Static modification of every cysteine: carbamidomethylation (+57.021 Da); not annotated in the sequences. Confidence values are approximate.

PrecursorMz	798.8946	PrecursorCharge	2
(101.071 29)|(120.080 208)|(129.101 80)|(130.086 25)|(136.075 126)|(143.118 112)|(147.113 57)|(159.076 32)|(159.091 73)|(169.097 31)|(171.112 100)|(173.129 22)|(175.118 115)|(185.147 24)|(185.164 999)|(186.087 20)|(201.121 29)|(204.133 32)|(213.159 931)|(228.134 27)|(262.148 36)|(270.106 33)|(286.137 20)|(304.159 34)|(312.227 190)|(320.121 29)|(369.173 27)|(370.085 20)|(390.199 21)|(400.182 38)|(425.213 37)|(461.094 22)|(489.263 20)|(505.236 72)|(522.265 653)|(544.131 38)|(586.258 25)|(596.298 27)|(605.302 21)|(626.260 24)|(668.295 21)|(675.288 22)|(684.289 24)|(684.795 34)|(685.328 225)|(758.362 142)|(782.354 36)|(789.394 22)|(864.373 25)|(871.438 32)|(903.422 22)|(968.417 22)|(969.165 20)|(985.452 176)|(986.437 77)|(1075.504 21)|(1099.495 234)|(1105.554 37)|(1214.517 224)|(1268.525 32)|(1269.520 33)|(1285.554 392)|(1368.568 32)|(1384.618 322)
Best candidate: VIVADNWNYPYSR
Certainty: 0.99
Formula: C74H105N19O21
Calculated mass: 1595.7732 Da
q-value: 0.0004
Protein: Glycine dehydrogenase (decarboxylating), mitochondrial (gcvP, Q54KM7)
Residues: 940-952
Species: Dictyostelium discoideum
Assigned peaks: {"175.118": "y1", "262.148": "y2", "425.213": "y3", "522.265": "y4", "685.328": "y5", "985.452": "y7", "1099.495": "y8", "1214.517": "y9", "1285.554": "y10", "1384.618": "y11", "213.159": "b2", "312.227": "b3", "505.236": "y4-NH3", "668.295": "y5-NH3", "968.417": "y7-NH3", "1268.525": "y10-NH3", "185.164": "a2", "143.118": "internal-VA-CO", "171.112": "internal-VA", "286.137": "internal-VAD", "400.182": "internal-VADN", "136.075": "imm(Y)", "159.091": "imm(W)", "1269.520": "y10-NH3 isotope"}

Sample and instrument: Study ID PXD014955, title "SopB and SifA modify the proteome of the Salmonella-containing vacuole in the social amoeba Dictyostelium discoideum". The study's record names Dictyostelium discoideum and Salmonella enterica subsp. enterica serovar Typhimurium str. 14028S. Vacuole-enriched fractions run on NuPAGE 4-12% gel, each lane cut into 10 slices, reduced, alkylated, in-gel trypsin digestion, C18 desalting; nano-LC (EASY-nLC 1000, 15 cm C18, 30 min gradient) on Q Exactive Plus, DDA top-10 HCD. Sample conditions: fraction: gel slice 3. The sample was digested using trypsin. Fragmented by HCD.